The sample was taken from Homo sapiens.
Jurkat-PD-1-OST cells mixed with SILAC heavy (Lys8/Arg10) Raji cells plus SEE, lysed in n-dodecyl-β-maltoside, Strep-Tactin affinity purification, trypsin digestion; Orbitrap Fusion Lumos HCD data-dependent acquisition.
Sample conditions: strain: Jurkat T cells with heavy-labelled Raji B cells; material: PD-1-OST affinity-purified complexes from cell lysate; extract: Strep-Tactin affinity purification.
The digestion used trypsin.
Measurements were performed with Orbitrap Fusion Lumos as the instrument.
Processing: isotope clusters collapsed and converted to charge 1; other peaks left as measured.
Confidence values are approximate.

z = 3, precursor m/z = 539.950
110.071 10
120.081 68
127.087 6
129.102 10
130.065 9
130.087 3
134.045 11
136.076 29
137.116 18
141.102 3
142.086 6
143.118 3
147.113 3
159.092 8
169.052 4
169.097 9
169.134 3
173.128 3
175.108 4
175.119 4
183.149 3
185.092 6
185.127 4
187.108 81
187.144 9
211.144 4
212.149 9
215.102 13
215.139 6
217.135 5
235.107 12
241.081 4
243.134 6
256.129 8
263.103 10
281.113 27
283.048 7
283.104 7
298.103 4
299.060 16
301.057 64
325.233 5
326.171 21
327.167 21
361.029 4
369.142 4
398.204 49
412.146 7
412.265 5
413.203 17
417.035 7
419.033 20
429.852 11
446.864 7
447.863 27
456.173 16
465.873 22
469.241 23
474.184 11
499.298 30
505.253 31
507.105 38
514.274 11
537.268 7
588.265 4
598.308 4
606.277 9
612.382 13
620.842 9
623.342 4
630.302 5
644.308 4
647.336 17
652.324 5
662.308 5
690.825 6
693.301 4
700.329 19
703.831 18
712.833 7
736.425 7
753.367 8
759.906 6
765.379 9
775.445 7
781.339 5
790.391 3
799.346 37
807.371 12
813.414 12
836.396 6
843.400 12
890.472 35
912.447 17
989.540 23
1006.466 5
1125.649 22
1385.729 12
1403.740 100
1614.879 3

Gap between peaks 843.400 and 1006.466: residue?
Peak-to-peak difference 163.066; matches tyrosine (Y), residue mass 163.063.

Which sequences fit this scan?
DVYDK(+8)VDYLSSLGK(+8) - 99%

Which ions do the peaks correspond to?
136.076 → immonium Y
137.116 → y1-H2O
187.108 → a2
212.149 → y2
215.102 → b2
325.233 → y3
412.265 → y4
499.298 → y5
514.274 → internal VYDK(+8)
612.382 → y6
620.842 → y11++
775.445 → y7
843.400 → b7
890.472 → y8
989.540 → y9
1006.466 → b8
1125.649 → y10
1385.729 → y12-H2O
1403.740 → y12